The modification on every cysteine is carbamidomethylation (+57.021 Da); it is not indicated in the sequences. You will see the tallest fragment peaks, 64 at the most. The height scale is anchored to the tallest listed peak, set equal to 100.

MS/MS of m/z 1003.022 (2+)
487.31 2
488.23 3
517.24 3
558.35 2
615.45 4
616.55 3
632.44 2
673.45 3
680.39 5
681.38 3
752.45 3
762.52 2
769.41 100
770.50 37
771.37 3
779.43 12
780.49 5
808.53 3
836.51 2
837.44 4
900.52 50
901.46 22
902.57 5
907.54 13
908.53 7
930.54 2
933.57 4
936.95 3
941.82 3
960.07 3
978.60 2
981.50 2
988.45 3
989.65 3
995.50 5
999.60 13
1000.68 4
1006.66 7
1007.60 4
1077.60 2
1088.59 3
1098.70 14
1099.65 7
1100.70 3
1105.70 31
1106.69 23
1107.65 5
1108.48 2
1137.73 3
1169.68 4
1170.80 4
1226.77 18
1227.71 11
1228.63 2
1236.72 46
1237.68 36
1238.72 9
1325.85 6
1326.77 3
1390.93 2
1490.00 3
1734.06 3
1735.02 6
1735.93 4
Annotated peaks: 487.31 y4, 558.35 y5, 615.45 y6, 769.41 y8, 900.52 y9, 999.60 y10, 1098.70 y11, 1169.68 y12, 1226.77 y13, 1325.85 y14, 517.24 b5, 680.39 b6, 779.43 b7, 836.51 b8, 907.54 b9, 1006.66 b10, 1105.70 b11, 1236.72 b12, 1390.93 b14, 1734.06 b18, 752.45 y8-NH3, 981.50 y10-H2O, 762.52 b7-NH3, 989.65 b10-NH3, 1088.59 b11-NH3, 808.53 a8, 978.60 a10, 681.38 b6 iso1, 770.50 y8 iso1, 901.46 y9 iso1, 908.53 b9 iso1, 1000.68 y10 iso1, 1007.60 b10 iso1, 1099.65 y11 iso1, 1106.69 b11 iso1, 1170.80 y12 iso1, 1227.71 y13 iso1, 1237.68 b12 iso1, 1326.77 y14 iso1
Suggested sequence: VFQAAYVGAVVMPGGASQPR (99%)
Theoretical neutral mass: 2004.0251 Da
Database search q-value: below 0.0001
Protein: Aspartate--tRNA(Asp/Asn) ligase (aspS, U1FEL5)
Position in protein: 308-327
Taxon: Cutibacterium granulosum
Order taken from the database: V1-A5, P13-G14, S17-Q18, P19-R20

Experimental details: Sample: Cutibacterium granulosum DSM 20700. The digest was prepared with trypsin. How were the spectra acquired? On Orbitrap Fusion Lumos, using CID. Expect fragment mass errors of up to 0.5 m/z.